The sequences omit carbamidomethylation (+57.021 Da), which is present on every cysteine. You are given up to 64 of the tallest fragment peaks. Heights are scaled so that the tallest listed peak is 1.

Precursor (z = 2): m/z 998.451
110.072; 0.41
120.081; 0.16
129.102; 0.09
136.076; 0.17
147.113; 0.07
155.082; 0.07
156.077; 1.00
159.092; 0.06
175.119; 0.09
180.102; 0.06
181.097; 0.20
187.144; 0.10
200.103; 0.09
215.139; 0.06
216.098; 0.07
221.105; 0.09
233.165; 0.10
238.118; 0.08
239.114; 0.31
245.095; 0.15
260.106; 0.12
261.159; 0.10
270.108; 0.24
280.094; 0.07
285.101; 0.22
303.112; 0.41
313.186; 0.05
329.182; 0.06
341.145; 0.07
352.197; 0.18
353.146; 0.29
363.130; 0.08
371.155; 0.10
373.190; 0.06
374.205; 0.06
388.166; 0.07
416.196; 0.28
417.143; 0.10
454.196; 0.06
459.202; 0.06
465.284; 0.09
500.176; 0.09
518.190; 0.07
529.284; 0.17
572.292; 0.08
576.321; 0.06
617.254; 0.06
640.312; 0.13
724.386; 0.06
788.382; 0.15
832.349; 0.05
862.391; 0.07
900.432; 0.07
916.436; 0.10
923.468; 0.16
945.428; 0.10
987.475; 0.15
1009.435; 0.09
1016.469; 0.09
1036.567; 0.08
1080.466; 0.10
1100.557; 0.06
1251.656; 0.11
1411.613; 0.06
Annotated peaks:
* 110.072 = immonium H
* 136.076 = immonium Y
* 155.082 = int PG
* 156.077 = y1
* 181.097 = b2-CH4SO
* 200.103 = int AQ
* 216.098 = int SQ
* 238.118 = b3-CH4SO
* 239.114 = y2-CH4SO
* 245.095 = b2
* 260.106 = int QM
* 270.108 = int PGD
* 285.101 = y2-H2O
* 303.112 = y2
* 313.186 = int QLA
* 329.182 = int SQL
* 352.197 = y3-CH4SO
* 353.146 = b4-CH4SO
* 371.155 = int PGDT
* 373.190 = int MQI
* 388.166 = int QMQ
* 416.196 = y3
* 417.143 = b4
* 454.196 = b5-CH4SO
* 459.202 = int AQMQ
* 465.284 = y4-CH4SO
* 500.176 = b5-H2O
* 518.190 = b5
* 529.284 = y4
* 617.254 = b6-CH4SO
* 640.312 = y5-NH3
* 724.386 = y6-CH4SO
* 788.382 = y6
* 832.349 = b8-CH4SO
* 916.436 = y7
* 945.428 = b9-CH4SO
* 987.475 = y8
* 1009.435 = b9
* 1016.469 = b10-CH4SO
* 1036.567 = y9-CH4SO
* 1080.466 = b10
* 1100.557 = y9
* 1251.656 = y11-CH4SO
Top candidate: M[Oxidation]PGDTYSQLAQMQILM[Oxidation]H
ID confidence: 0.98
PTMs: oxidation on M1 and oxidation on M16 | Chemical formula: C84H134N22O28S3 | Monoisotopic mass: 1994.8900 Da | Cleavages seen: 11 of 16 | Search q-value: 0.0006 | Neutral mass: 1994.887 Da | Order taken from the database: M1-P2, G3-D4, Y6-Q8, M12-Q13

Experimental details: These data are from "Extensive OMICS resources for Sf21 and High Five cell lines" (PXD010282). Organisms in this study: Spodoptera frugiperda and Trichoplusia ni. Conditions of this sample: strain: Sf21; material: cells; extract: tryptic peptides, high pH reversed-phase prefractionated; method: MaxQuant Andromeda peak list, HCD FTMS. The protease here was trypsin. Where isotope peaks gave a fragment's charge, it was converted to its singly charged m/z.